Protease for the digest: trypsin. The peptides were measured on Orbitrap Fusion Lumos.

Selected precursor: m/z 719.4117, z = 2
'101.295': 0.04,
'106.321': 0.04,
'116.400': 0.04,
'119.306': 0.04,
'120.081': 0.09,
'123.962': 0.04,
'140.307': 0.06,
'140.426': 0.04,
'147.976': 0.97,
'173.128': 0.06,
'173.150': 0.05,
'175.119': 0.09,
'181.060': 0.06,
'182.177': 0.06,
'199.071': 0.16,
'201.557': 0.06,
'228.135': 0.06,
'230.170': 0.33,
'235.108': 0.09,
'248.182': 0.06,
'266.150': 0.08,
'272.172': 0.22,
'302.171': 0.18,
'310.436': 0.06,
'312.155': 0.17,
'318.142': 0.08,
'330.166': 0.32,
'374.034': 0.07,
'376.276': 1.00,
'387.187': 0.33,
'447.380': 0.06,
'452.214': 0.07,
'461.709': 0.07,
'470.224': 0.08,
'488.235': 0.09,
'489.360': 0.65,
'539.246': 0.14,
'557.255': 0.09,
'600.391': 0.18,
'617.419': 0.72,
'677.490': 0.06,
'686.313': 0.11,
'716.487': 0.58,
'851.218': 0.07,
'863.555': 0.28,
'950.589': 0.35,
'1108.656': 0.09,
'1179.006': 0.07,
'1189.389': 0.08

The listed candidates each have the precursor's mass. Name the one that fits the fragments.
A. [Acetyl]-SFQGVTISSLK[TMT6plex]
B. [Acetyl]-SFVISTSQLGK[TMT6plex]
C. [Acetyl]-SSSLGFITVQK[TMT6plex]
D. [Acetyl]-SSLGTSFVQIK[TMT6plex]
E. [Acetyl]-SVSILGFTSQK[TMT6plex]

(D)
Matches (b and y ions) = 2 for A, 1 for B, 1 for C, 10 for D and 1 for E.

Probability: 99%
Peak annotations:
120.081 → Imm-F
199.071 → b2-H2O
228.135 → internal VQ
230.170 → tag ion
235.108 → internal SF
302.171 → a3
312.155 → b3-H2O
330.166 → b3
376.276 → y1
387.187 → b4
470.224 → b5-H2O
488.235 → b5
489.360 → y2
557.255 → b6-H2O
600.391 → y3-NH3
617.419 → y3
716.487 → y4
863.555 → y5
950.589 → y6
1108.656 → y8